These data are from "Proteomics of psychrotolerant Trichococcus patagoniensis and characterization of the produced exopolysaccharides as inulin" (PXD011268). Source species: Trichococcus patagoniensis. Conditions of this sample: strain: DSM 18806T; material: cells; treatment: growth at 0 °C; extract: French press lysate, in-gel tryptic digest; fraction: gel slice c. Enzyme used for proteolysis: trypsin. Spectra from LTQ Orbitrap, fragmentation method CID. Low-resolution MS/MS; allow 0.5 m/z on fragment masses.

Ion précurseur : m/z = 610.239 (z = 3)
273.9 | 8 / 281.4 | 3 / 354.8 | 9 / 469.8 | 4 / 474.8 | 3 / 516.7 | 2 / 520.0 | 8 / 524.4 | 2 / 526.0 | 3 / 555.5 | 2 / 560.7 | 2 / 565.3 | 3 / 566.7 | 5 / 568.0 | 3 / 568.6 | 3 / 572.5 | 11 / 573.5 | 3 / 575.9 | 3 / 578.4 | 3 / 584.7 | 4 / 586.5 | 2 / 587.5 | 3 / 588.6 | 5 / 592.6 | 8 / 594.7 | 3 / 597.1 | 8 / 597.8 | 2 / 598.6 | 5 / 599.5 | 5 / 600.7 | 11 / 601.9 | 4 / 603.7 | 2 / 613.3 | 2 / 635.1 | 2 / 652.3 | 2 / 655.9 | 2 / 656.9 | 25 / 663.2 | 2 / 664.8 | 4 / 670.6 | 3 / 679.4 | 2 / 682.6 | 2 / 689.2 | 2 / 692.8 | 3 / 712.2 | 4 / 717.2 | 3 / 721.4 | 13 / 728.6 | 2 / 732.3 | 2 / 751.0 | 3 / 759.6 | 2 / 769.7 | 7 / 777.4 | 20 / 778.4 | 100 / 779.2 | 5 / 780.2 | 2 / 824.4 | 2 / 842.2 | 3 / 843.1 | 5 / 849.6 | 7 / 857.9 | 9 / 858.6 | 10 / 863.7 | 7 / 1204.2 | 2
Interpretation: LC[+57.0215]NESGEC[+57.0215]C[+57.0215]GNGC[+57.0215]RR [almost certain, 99%]
Mods: carbamidomethylation on C2, carbamidomethylation on C8, carbamidomethylation on C9 and carbamidomethylation on C13
Formula: C65H109N27O27S4
Intensity explained: 40%
Residues whose order the peaks leave open: G6-R15
Assignments: y14+++ = 572.5; y10++ = 613.3; y11++ = 656.9; y12++ = 721.4; y13++ = 778.4; y14++ = 858.6